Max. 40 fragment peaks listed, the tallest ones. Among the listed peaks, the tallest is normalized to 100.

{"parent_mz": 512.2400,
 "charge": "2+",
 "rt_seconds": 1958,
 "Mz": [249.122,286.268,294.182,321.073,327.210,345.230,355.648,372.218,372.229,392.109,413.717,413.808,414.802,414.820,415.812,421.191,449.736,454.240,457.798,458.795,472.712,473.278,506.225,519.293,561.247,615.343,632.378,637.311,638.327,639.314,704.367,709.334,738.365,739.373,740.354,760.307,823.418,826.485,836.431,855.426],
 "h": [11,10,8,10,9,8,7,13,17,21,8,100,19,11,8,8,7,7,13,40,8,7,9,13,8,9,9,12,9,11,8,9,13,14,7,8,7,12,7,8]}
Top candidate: C[+57.0215]C[+57.0215]ALFPQK
Est. probability: 70%
Ions assigned:
- y3, 372.229
- y4, 519.293
- y5, 632.378
- b2, 321.073
- b3, 392.109
- y5-NH3, 615.343

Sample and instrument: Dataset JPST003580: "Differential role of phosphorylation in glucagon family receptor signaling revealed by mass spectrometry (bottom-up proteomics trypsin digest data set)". The sample material stems from Homo sapiens. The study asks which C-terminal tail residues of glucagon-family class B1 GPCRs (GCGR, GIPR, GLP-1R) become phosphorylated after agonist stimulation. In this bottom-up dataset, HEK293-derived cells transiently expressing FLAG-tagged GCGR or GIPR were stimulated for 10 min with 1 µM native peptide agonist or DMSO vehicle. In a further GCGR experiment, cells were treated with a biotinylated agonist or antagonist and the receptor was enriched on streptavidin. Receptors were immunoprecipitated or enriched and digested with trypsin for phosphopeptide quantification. Experimental condition: strain: FreeStyle 293-F; material: cells; treatment: vehicle (DMSO); time: 10 min. Digestion was done with trypsin.